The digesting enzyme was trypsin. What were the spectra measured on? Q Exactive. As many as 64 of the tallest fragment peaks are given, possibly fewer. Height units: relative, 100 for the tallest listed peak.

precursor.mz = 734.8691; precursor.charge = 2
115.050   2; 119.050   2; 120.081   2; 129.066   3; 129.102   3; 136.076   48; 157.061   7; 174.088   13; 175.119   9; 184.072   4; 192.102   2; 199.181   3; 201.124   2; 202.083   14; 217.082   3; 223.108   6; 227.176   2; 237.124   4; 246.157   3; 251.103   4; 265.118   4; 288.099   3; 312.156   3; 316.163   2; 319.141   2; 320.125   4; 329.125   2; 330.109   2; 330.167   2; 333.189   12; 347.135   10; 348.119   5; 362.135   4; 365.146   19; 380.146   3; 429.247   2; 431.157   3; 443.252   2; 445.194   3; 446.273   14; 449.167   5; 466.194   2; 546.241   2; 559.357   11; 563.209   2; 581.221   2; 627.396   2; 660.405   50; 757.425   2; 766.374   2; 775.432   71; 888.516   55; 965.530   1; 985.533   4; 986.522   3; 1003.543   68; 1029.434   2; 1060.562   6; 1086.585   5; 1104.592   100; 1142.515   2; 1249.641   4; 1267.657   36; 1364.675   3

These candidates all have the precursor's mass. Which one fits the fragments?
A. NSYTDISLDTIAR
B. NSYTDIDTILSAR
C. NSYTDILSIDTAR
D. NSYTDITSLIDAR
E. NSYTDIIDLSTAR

B, which is NSYTDIDTILSAR. In terms of matched b and y ions, the counts are 11 for A, 15 for B, 11 for C, 11 for D and 11 for E.

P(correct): 99%
Peak annotations: y1+ = 175.12 | y2+ = 246.16 | y3+ = 333.19 | y4+ = 446.27 | y5+ = 559.36 | y6+ = 660.41 | y7+ = 775.43 | y8+ = 888.52 | y9+ = 1003.54 | y10+ = 1104.59 | y11+ = 1267.66 | b2+ = 202.08 | b3+ = 365.15 | b4+ = 466.19 | b5+ = 581.22 | y3-NH3+ = 316.16 | y4-NH3+ = 429.25 | y7-H2O+ = 757.43 | y9-H2O+ = 985.53 | y9-NH3+ = 986.52 | y10-H2O+ = 1086.59 | y11-H2O+ = 1249.64 | b2-H2O+ = 184.07 | b3-H2O+ = 347.14 | b3-NH3+ = 348.12 | b4-NH3+ = 449.17 | b5-H2O+ = 563.21 | a2+ = 174.09 | int(IL-CO) = 199.18 | int(LS) = 201.12 | int(TD) = 217.08 | int(SY-CO) = 223.11 | int(IL) = 227.18 | int(YT-CO) = 237.12 | int(SY) = 251.10 | int(YT) = 265.12 | int(TDI-H2O) = 312.16 | int(TDI) = 330.17 | int(YTD-H2O) = 362.14 | int(YTD) = 380.15 | int(IDTI) = 443.25 | int(TDID) = 445.19 | imm. Y = 136.08